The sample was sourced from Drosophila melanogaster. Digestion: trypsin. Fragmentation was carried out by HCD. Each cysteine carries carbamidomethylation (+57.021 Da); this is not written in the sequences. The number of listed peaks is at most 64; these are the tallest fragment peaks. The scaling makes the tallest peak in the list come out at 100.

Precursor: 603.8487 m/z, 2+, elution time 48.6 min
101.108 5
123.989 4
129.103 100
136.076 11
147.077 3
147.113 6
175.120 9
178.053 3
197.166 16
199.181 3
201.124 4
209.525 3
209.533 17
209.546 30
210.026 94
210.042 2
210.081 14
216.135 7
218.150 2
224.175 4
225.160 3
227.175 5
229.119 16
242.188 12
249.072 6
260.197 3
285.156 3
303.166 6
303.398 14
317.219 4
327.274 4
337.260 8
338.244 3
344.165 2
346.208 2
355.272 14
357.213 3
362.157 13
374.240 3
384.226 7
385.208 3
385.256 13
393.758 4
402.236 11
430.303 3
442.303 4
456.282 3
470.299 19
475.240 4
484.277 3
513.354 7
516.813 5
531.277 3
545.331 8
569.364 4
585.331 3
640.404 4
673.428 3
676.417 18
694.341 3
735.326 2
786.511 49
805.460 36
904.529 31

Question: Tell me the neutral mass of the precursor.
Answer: Computed: 1205.683 Da. Method: (m/z − 1.00728) × 2.

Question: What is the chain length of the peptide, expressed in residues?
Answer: It contains 10 residues.

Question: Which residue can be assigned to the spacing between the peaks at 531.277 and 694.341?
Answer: The observed gap, 163.064, agrees with the residue mass of tyrosine (Y), 163.063.

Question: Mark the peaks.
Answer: 175.12 y1+, 385.26 y3+, 513.35 y4+, 676.42 y5+, 805.46 y6+, 904.53 y7+, 516.81 y8++, 303.17 b3+, 402.24 b4+, 531.28 b5+, 694.34 b6+, 285.16 b3-H2O+, 384.23 b4-H2O+, 385.21 b4-NH3+, 147.08 a2+, 374.24 a4+, 357.21 int. KVE, 101.11 immonium K, 136.08 immonium Y

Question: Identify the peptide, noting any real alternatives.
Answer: SSKVEYKPIR
Confidence: very strong

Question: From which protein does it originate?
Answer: Pyruvate carboxylase (Pcb, Q0E9E2), residues 31 to 40.

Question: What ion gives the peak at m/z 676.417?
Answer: m/z 676.417 is y5+: the last 5 residues (YKPIR), charge 1+.

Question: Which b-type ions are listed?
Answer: b3, b4, b5 and b6.